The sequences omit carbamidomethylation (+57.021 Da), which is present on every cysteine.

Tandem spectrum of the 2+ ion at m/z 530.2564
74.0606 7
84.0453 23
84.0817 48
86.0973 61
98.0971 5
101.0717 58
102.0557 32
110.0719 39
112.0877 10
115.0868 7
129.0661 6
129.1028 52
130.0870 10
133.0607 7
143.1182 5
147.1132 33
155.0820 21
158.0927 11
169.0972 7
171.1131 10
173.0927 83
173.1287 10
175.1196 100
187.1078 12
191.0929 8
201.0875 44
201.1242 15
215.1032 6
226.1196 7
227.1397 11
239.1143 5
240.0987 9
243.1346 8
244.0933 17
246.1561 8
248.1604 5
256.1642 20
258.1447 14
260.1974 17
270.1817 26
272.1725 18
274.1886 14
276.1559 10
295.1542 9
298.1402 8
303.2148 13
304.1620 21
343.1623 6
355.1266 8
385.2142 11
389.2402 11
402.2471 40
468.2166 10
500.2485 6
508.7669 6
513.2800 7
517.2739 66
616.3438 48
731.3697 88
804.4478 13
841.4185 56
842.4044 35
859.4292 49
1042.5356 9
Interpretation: AEQDVDQVR
Confidence: 99%
Mods: none
Explained intensity: 56%
Bond coverage: 7 of 8
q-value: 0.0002
Species: Streptomyces rimosus
Measured neutral mass: 1058.498 Da
Stretches of unproven order: A1-E2
Peak assignments:
  175.1196 y1
  274.1886 y2
  402.2471 y3
  517.2739 y4
  616.3438 y5
  731.3697 y6
  859.4292 y7
  201.0875 b2
  158.0927 y1-17
  500.2485 y4-17
  841.4185 y7-18
  842.4044 y7-17
  173.0927 a2
  187.1078 DV-28 internal
  215.1032 DV internal
  244.0933 QD internal
  343.1623 QDV internal
  84.0453 immonium E-18
  101.0717 immonium Q
  102.0557 immonium E
  112.0877 immonium R-17

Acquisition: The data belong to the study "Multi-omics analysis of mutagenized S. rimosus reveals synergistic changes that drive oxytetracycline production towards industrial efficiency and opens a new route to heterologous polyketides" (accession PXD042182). Taxon: Streptomyces rimosus subsp. rimosus. Experimental condition: material: cells. Peptides were generated by digestion with trypsin. Tandem mass spectra were obtained on Q Exactive HF. The peak lists were processed by MaxQuant, which moves fragments of known charge to their 1+ m/z.